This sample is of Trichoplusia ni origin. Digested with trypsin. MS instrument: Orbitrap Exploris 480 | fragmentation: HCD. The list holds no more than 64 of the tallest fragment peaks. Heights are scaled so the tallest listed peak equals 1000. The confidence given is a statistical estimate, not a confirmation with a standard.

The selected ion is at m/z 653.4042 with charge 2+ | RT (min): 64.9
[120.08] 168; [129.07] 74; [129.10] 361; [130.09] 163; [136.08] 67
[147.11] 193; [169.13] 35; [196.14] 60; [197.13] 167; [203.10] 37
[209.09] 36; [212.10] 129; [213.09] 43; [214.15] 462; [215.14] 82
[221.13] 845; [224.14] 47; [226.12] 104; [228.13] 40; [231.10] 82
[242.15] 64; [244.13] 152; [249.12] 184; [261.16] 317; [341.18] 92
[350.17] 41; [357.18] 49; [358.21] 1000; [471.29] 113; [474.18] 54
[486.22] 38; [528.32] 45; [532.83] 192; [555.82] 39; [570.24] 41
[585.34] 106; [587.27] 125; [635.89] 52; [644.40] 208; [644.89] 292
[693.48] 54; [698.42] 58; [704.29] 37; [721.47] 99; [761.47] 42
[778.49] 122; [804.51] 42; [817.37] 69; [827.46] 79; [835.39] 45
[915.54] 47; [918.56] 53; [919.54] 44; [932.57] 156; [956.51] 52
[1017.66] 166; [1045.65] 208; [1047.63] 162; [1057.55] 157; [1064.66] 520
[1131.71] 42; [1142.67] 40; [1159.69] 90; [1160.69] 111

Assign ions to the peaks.
y1 +K	147.11
y2 +N	261.16
y5 +PGL	528.32
y6 +G	585.34
y7 +L	698.42
y10 +PRL	1064.66
y10++	532.83
b2 +QI	242.15
b6	721.47
b7 +G	778.49
b9 +PG	932.57
b10 +L	1045.65
b11 +N	1159.69
y1-H2O	129.10
y1-NH3	130.09
y2-NH3	244.13
y10-NH3	1047.63
b2-H2O	224.14
b7-NH3	761.47
b9-NH3	915.54
b11-NH3	1142.67
a2	214.15
a6	693.48
a10	1017.66
a11	1131.71
parent-H2O++	644.40
parent-NH3++	644.89
GPG internal	212.10
LN internal	228.13
b11 isotope	1160.69

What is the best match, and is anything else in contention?
QIPRLLGPGLNK, 95%; QIPRILGPGLNK, 5%

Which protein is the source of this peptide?
Large ribosomal subunit protein uL1 (LOC113492909, A0A7E5VDT0), residues 119 to 130.